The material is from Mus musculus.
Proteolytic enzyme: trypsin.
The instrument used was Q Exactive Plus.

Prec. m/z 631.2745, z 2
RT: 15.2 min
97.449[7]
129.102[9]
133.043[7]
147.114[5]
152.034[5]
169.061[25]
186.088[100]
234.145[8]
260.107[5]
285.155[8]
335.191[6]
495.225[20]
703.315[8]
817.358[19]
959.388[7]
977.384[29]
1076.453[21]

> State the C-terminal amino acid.
K, lysine.

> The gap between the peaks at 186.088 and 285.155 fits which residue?
The gap equals 99.067 and corresponds to valine (V), which has a residue mass of 99.068.

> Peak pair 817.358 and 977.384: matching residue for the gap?
Observed difference: 160.026. Matching residue: cysteine (C) with carbamidomethylation. Residue mass: 160.031.

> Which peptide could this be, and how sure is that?
#1 GQVC[Carbamidomethyl]NAHC[Carbamidomethyl]TSK 0.99

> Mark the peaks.
129.102 (y1-H2O), 133.043 (Imm-C(cam)), 147.114 (y1), 169.061 (b2-NH3), 186.088 (b2), 234.145 (y2), 260.107 (internal VC[Carbamidomethyl]), 285.155 (b3), 335.191 (y3), 495.225 (y4), 703.315 (y6), 817.358 (y7), 959.388 (y8-H2O), 977.384 (y8), 1076.453 (y9)

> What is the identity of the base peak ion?
Assignment for m/z 186.088: b2, i.e. the first 2 residues (GQ), charge 1+.

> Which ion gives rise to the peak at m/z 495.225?
Peak m/z 495.225 -> y4: the last 4 residues (CTSK), charge 1+.